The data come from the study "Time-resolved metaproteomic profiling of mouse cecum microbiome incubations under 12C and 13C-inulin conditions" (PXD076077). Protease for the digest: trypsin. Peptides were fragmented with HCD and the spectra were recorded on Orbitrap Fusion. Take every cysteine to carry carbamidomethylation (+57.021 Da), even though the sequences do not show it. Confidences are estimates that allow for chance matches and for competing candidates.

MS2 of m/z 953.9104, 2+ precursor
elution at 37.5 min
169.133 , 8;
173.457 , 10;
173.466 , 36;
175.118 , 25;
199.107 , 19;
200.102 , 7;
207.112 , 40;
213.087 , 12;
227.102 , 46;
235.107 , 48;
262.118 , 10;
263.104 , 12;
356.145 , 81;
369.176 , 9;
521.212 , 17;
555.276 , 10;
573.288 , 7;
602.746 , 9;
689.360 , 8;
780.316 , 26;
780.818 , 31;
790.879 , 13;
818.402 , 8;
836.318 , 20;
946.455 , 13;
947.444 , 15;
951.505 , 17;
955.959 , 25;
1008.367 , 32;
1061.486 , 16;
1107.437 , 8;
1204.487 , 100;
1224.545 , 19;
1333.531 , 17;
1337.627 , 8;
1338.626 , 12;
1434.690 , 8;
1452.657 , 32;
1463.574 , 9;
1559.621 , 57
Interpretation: AYIPEEPVGDAEDCADR
Match probability: 99%
PTMs: only the fixed ones; Share of listed intensity explained: 65%; Bond coverage: 9 of 16; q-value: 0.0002; Precursor neutral mass: 1905.806 Da
Peak assignments: y1+ at 175.12; y4+ at 521.21; y7+ at 836.32; y9+ at 1008.37; y10+ at 1107.44; y11+ at 1204.49; y11++ at 602.75; y12+ at 1333.53; y14+ at 1559.62; y14++ at 780.32; b2+ at 235.11; a2+ at 207.11; internal-PE-CO at 199.11; internal-PE at 227.10; internal-PEE at 356.15; internal-PVGD at 369.18; y14++ 13C at 780.82